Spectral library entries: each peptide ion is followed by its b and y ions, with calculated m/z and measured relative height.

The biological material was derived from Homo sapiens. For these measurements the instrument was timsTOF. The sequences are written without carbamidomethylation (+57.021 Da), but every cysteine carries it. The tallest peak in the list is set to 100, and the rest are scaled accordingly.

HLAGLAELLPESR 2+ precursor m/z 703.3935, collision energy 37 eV
(251.150 52) (b2+)
(322.187 35) (b3+)
(488.246 60) (y4+)
(492.293 48) (b5+)
(563.330 79) (b6+)
(601.330 100) (y5+)
(692.373 49) (b7+)
(714.414 57) (y6+)
(805.457 33) (b8+)
(914.494 64) (y8+)
(918.541 46) (b9+)
(1027.578 49) (y9+)
(1084.600 27) (y10+)
(1155.637 66) (y11+)

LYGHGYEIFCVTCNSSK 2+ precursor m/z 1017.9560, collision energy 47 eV
(471.235 12) (b4+)
(691.320 66) (b6+)
(696.298 58) (y6+)
(820.362 54) (b7+)
(933.446 100) (b8+)

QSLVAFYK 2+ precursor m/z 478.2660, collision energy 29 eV
(310.176 95) (y2+)
(329.182 35) (b3+)
(457.245 51) (y3+)
(528.282 100) (y4+)
(627.350 49) (y5+)
(740.434 51) (y6+)

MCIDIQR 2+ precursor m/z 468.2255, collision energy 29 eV
(416.262 48) (y3+)
(520.189 28) (b4+)
(531.289 100) (y4+)
(644.373 51) (y5+)
(804.403 35) (y6+)

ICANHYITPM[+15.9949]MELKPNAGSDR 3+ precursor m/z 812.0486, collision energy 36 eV
(290.146 37) (y2+)
(345.159 88) (b3+)
(377.178 53) (y3+)
(422.717 68) (y8++)
(459.202 60) (b4+)
(479.259 53) (y9++)
(505.237 65) (y5+)
(596.261 45) (b5+)
(619.279 65) (y6+)
(716.332 100) (y7+)
(731.345 35) (y13++)
(739.317 16) (b12++)
(759.324 78) (b6+)
(781.869 54) (y14++)
(838.411 46) (y15++)
(844.427 32) (y8+)
(859.907 40) (b14++)
(872.408 38) (b7+)
(957.511 31) (y9+)
(973.456 35) (b8+)
(988.472 53) (y17++)
(1045.493 64) (y18++)
(1081.012 34) (y19++)
(1086.554 35) (y10+)

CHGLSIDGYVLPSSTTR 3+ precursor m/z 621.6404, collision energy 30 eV
(324.669 91) (y6++)
(381.211 87) (y7++)
(468.202 60) (b4+)
(551.278 45) (y5+)
(608.295 98) (b11++)
(648.331 95) (y6+)
(668.318 70) (b6+)
(761.415 100) (y7+)
(783.345 72) (b7+)
(840.367 65) (b8+)
(860.484 44) (y8+)
(1003.430 24) (b9+)
(1102.499 71) (b10+)

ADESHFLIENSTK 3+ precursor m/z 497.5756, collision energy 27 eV
(248.160 71) (y2+)
(449.235 62) (y4+)
(578.278 59) (y5+)
(652.828 77) (y11++)
(687.273 86) (b6+)
(691.362 45) (y6+)
(710.341 100) (y12++)
(800.357 63) (b7+)
(804.446 10) (y7+)
(951.515 21) (y8+)

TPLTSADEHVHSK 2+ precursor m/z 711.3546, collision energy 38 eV
(234.145 35) (y2+)
(312.192 52) (b3+)
(371.204 57) (y3+)
(413.239 44) (b4+)
(470.272 48) (y4+)
(500.271 24) (b5+)
(571.309 16) (b6+)
(607.331 72) (y5+)
(686.336 100) (b7+)
(736.374 44) (y6+)
(851.401 30) (y7+)
(922.438 61) (y8+)
(952.437 47) (b9+)
(1009.470 50) (y9+)
(1051.505 18) (b10+)
(1110.517 17) (y10+)
(1223.601 52) (y11+)

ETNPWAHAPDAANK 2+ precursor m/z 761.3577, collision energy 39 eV
(345.140 79) (b3+)
(615.310 39) (y6+)
(628.273 28) (b5+)
(686.347 35) (y7+)
(699.310 85) (b6+)
(823.406 73) (y8+)
(836.369 69) (b7+)
(907.406 100) (b8+)

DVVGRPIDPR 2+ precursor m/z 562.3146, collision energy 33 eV
(272.172 100) (y2+)
(314.171 29) (b3+)
(371.193 36) (b4+)
(527.294 13) (b5+)
(597.336 47) (y5+)
(737.430 10) (b7+)
(852.457 75) (b8+)
(949.510 13) (b9+)

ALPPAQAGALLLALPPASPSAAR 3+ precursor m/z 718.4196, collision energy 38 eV
(330.177 27) (y7++)
(427.230 100) (y9++)
(501.278 10) (y5+)
(519.291 27) (y11++)
(578.330 35) (b6+)
(588.310 38) (y6+)
(659.347 23) (y7+)
(706.388 25) (b8+)
(756.400 35) (y8+)
(777.425 9) (b9+)
(853.453 28) (y9+)
(890.509 10) (b10+)
(966.537 12) (y10+)
(1003.594 33) (b11+)
(1116.678 10) (b12+)

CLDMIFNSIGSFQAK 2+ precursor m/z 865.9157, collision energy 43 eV
(274.122 55) (b2+)
(346.208 84) (y3+)
(389.149 100) (b3+)
(520.189 89) (b4+)
(580.309 74) (y5+)
(633.273 55) (b5+)
(637.330 65) (y6+)
(750.414 44) (y7+)
(951.489 82) (y9+)
(981.417 57) (b8+)
(1098.558 57) (y10+)
(1211.642 62) (y11+)

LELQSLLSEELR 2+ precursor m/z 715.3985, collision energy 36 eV
(243.134 59) (b2+)
(288.203 58) (y2+)
(356.218 16) (b3+)
(546.288 51) (y4+)
(571.309 59) (b5+)
(633.320 100) (y5+)
(684.393 54) (b6+)
(746.404 65) (y6+)
(797.477 37) (b7+)
(859.488 75) (y7+)
(946.520 78) (y8+)
(1013.551 13) (b9+)
(1074.579 36) (y9+)
(1187.663 63) (y10+)

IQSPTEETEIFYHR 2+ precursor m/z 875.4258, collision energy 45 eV
(312.178 68) (y2+)
(622.310 53) (y4+)
(735.394 68) (y5+)
(864.436 54) (y6+)
(965.484 67) (y7+)
(1094.526 100) (y8+)
(1223.569 28) (y9+)
(1421.670 11) (y11+)
(1508.702 53) (y12+)